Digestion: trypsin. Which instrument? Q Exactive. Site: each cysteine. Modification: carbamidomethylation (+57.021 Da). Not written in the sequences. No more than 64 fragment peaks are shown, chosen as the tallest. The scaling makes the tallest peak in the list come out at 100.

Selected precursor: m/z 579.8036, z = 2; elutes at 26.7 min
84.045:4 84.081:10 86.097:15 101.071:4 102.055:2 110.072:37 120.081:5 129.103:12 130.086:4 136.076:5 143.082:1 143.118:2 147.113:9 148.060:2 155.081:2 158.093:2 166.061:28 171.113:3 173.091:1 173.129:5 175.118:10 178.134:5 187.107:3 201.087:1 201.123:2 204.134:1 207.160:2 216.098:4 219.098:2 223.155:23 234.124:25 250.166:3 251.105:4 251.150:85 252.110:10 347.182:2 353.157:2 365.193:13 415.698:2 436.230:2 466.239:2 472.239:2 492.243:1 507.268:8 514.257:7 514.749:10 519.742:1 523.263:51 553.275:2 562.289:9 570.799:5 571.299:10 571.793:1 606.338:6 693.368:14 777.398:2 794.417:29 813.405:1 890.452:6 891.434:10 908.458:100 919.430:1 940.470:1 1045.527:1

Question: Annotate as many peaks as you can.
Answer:
* 175.118 = y1
* 436.230 = y3
* 507.268 = y4
* 606.338 = y5
* 693.368 = y6
* 794.417 = y7
* 908.458 = y8
* 1045.527 = y9
* 523.263 = y9^2
* 251.150 = b2
* 365.193 = b3
* 466.239 = b4
* 553.275 = b5
* 158.093 = y1-17
* 890.452 = y8-18
* 891.434 = y8-17
* 514.257 = y9-18^2
* 514.749 = y9-17^2
* 223.155 = a2
* 570.799 = parent-18^2
* 143.118 = internal-VA-28
* 171.113 = internal-VA
* 187.107 = internal-SV
* 216.098 = internal-NT
* 252.110 = internal-HN
* 353.157 = internal-HNT
* 86.097 = immonium L/I
* 110.072 = immonium H
* 120.081 = immonium F

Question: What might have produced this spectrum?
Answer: LHNTSVAFNR
Probability: 0.99

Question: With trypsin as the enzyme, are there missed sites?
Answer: No missed sites.

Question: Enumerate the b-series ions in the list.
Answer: b2, b3, b4 and b5.

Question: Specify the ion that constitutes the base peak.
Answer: Identity of m/z 908.458: y8 - the last 8 residues (NTSVAFNR), charge 1+.